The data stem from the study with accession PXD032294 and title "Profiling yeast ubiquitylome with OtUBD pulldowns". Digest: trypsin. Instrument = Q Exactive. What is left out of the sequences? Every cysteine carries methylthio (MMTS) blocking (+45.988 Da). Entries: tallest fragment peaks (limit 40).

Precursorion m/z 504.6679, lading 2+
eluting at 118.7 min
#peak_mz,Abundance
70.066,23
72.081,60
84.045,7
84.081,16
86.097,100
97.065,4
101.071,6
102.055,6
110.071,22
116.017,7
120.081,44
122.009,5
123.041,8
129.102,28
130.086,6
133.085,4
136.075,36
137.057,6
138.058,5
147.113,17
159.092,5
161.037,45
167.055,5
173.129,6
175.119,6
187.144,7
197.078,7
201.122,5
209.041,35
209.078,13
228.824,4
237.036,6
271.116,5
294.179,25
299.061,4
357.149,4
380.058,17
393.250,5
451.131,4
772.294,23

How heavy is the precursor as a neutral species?
Evaluating 2 × (m/z − 1.00728) gives 1007.321 Da.

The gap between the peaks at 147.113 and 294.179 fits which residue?
The gap equals 147.066 and corresponds to phenylalanine (F), which has a residue mass of 147.068.

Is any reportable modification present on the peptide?
No, none to report.

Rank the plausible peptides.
{"SCCDDVFK": "high, 98%"}

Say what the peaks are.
[(147.113, "y(1)+"), (294.179, "y(2)+"), (393.250, "y(3)+"), (772.294, "y(6)+"), (237.036, "b(2)+"), (129.102, "y(1)-H2O+"), (130.086, "y(1)-NH3+"), (209.041, "a(2)+"), (380.058, "internal-CDD"), (72.081, "immonium V"), (84.081, "immonium K-NH3"), (120.081, "immonium F")]

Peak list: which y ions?
y1, y2, y3 and y6.

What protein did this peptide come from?
N-terminal acetyltransferase B complex subunit MDM20 (MDM20, Q12387), residues 740 to 747.

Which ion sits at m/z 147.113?
The annotation at m/z 147.113 is y(1)+, which stands for the last residue (K), charge 1+.

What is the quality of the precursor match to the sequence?
The theoretical m/z is 504.6683, which gives an error of -0.8 ppm.